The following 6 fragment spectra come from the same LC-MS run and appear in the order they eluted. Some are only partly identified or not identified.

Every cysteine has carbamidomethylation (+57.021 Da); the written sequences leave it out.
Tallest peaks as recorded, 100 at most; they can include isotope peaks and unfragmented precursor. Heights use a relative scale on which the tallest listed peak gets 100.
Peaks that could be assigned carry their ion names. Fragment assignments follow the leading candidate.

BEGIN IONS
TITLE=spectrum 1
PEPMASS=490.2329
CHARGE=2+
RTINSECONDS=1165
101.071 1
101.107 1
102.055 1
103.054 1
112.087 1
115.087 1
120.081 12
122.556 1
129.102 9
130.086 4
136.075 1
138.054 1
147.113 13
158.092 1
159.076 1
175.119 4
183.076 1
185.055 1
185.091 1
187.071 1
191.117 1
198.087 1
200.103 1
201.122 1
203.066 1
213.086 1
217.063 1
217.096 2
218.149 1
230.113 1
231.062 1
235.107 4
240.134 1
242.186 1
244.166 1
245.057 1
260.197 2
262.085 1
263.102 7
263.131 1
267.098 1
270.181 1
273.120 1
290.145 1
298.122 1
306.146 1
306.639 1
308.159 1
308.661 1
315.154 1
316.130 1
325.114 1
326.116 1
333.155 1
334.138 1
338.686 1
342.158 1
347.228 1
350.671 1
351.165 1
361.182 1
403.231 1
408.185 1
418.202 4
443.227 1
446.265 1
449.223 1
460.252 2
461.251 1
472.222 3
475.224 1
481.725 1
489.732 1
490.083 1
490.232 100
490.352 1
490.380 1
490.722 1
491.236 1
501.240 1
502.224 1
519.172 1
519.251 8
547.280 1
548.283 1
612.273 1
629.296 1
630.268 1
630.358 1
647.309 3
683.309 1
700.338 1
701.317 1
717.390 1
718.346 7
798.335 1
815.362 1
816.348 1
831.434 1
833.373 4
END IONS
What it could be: not identified

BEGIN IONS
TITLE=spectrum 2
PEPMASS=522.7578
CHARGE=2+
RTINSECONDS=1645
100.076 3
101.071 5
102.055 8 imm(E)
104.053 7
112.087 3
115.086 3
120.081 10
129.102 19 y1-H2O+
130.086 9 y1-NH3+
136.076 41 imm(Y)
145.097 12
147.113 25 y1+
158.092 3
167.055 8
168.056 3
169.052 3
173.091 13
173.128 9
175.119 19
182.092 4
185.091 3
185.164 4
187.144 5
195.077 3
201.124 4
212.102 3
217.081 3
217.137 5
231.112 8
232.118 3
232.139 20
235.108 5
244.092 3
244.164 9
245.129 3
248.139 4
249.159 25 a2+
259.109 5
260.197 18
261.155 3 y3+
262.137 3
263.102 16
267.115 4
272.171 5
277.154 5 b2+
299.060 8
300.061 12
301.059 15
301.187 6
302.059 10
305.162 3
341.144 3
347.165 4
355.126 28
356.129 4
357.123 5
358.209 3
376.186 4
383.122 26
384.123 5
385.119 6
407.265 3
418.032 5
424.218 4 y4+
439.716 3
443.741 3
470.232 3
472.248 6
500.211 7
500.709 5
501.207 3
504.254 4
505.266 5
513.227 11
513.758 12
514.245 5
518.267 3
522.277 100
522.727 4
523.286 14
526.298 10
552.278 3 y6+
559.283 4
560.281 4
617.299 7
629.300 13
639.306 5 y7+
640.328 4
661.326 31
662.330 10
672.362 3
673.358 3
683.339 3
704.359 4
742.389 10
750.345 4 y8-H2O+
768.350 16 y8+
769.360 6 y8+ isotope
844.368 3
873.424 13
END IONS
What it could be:
  YIESGAYGGK (moderate, 75%)

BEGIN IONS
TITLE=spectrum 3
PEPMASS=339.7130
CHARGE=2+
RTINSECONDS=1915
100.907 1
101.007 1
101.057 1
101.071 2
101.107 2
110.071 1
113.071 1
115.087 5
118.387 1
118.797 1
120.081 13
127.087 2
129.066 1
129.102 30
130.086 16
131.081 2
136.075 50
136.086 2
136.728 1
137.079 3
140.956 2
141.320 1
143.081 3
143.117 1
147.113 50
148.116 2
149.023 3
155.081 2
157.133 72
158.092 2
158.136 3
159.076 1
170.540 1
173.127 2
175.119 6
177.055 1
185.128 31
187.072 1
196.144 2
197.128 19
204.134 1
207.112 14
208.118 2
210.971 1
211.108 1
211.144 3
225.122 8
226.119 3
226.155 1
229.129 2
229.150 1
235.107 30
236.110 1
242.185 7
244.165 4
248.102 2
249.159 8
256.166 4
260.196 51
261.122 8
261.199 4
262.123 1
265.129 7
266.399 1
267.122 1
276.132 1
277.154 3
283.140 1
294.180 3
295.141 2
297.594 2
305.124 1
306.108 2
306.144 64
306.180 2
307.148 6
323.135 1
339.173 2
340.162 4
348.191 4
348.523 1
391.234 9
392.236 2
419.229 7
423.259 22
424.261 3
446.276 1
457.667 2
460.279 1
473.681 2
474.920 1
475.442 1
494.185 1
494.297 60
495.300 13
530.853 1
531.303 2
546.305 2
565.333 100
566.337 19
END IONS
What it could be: unassigned

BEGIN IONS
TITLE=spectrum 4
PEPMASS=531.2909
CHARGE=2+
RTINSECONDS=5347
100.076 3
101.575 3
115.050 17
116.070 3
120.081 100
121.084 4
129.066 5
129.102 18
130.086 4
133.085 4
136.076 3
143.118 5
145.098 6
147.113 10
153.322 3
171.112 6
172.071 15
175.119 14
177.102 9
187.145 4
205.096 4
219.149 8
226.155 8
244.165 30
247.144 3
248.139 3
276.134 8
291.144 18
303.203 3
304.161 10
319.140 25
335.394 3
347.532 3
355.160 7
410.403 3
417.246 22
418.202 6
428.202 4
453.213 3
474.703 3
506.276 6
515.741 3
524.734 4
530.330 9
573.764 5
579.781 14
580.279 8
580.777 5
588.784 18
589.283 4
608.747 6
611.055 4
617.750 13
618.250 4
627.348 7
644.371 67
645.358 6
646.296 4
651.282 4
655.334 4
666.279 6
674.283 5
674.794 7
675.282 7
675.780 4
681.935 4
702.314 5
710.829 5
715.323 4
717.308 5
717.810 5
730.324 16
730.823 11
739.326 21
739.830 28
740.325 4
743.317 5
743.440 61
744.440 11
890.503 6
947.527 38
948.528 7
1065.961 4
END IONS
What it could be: unidentified

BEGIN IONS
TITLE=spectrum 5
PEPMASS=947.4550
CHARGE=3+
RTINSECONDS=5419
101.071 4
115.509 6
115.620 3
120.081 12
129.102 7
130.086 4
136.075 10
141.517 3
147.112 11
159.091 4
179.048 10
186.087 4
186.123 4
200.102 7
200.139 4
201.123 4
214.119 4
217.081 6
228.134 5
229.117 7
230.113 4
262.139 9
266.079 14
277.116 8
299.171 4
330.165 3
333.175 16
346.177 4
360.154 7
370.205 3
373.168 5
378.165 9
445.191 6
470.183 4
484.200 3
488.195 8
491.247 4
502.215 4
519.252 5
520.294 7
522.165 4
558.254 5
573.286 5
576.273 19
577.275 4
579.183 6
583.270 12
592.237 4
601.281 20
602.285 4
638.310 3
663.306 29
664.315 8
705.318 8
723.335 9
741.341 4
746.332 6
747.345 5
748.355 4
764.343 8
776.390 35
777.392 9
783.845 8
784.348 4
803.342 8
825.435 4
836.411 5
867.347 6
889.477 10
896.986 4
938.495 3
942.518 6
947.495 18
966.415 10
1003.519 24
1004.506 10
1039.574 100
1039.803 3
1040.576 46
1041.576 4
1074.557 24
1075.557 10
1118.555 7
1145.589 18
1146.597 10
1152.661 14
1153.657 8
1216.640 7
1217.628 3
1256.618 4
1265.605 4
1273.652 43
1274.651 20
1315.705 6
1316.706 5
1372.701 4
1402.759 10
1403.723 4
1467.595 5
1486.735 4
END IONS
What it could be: unassigned
Part of the spectrum fits: FETLSYLPPLSQDALAK, charge 2, m/z 947.00; its peaks: 147.11 (y1+), 277.12 (b2+), 378.17 (b3+), 491.25 (b4+), 741.34 (b6+), 1039.57 (y10+), 1152.66 (y11+), 1402.76 (y13+)

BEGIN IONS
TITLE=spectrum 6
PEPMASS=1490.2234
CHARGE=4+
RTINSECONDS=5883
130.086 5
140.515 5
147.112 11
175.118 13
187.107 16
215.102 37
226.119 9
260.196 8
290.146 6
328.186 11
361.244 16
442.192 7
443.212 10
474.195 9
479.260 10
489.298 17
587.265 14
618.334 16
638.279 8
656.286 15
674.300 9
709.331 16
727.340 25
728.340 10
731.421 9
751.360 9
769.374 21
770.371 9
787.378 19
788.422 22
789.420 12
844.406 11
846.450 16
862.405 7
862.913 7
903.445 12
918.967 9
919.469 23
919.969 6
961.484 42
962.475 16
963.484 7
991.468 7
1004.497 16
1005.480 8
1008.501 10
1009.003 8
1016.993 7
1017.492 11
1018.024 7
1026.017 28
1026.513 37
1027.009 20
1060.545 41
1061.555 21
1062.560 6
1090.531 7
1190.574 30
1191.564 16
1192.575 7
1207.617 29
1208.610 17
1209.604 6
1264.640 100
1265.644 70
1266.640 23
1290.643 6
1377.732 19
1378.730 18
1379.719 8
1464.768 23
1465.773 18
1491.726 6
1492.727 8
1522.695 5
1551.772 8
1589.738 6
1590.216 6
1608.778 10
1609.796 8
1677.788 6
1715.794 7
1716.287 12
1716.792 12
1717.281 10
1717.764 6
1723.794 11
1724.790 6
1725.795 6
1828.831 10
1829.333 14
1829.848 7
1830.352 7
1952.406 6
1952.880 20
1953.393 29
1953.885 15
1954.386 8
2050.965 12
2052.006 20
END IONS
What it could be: unknown

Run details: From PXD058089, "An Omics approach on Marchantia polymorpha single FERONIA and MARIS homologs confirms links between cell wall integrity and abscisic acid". Source organism: Marchantia polymorpha. The digest was prepared with trypsin. MS instrument: Q Exactive Plus | fragmentation: HCD.